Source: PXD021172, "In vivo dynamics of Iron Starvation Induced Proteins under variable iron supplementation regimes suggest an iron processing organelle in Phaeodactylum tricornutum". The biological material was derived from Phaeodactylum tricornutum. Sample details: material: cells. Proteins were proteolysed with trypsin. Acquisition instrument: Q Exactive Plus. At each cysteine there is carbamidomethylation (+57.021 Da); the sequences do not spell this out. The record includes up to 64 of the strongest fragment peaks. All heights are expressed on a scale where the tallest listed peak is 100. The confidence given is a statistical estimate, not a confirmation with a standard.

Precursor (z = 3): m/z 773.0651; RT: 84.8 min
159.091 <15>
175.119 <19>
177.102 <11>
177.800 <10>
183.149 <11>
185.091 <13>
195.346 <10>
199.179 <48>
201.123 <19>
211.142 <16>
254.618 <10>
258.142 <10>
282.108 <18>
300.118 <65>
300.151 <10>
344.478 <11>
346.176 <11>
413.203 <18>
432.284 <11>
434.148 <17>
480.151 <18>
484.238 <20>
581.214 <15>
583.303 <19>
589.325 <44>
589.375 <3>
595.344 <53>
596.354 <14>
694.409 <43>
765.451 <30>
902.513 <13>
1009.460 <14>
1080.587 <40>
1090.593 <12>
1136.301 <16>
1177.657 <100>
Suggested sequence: IISFCGFDSIPSDLAVYTAIK
Conf.: probable, 90%
Runners-up: none in contention
Molecular formula: C107H165N23O32S
Calculated mass: 2316.1712 Da
Mass error: +1.0 ppm
Protein: Saccharopine dehydrogenase NADP binding domain-containing protein (PHATRDRAFT_41409, B7GE54)
Taxon: Phaeodactylum tricornutum
Residues the ladder does not order: I1-I10, S12-L14, T18-K21
What each peak is:
1177.657	y11
300.118	int. PSD
595.344	y5
199.179	a2
589.325	y11²⁺
694.409	y6
1080.587	y10
765.451	y7
484.238	int. PSDLA
201.123	int. IS
583.303	int. PSDLAV
480.151	int. CGFD
413.203	int. DSIP
282.108	int. PSD-H2O
211.142	int. IP
1009.460	b9-H2O
185.091	int. PS
432.284	y4
183.149	int. IP-CO